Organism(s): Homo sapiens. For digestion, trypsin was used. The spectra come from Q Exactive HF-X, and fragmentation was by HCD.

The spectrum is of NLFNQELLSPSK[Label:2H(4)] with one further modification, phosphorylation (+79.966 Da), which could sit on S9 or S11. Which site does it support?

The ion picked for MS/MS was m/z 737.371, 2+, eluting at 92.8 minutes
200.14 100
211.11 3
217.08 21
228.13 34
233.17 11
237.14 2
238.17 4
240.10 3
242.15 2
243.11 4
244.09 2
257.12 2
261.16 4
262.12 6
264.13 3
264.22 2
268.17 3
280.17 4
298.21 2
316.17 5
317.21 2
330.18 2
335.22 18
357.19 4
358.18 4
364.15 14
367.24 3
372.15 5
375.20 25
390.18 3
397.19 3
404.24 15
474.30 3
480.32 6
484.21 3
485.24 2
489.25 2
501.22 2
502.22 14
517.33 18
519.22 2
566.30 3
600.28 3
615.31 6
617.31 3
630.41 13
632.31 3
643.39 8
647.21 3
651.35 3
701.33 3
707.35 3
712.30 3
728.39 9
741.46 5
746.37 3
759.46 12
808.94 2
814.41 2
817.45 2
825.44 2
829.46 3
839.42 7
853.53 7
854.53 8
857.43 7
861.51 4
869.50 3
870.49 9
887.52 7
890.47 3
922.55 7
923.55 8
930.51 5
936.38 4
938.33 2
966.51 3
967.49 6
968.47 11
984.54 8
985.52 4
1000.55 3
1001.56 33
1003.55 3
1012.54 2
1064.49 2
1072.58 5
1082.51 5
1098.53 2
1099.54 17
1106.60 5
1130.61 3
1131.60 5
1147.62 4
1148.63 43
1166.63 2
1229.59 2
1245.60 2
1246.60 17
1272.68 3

y2 at 238.17 and y3 at 335.22 can be matched with the modification on S9, but not with it on S11. The modified residue is S9: NLFNQELLS[Phospho]PSK[Label:2H(4)].

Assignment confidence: very high
Identified fragments:
200.14	a2
211.11	b2-17
228.13	b2
233.17	int. LF-28
238.17	y2
243.11	int. NQ
261.16	int. LF
262.12	int. FN
317.21	y3-18
335.22	y3
357.19	b3-18
358.18	b3-17
372.15	int. NQE
375.20	b3
390.18	int. FNQ
404.24	y4-98
484.21	y4-18
485.24	int. NQEL
489.25	b4
502.22	y4
517.33	y5-98
519.22	int. FNQE
600.28	b5-17
615.31	y5
617.31	b5
630.41	y6-98
728.39	y6
759.46	y7-98
839.42	y7-18
887.52	y8-98
968.47	y8-17
1001.56	y9-98
1082.51	y9-17
1099.54	y9
1148.63	y10-98
1246.60	y10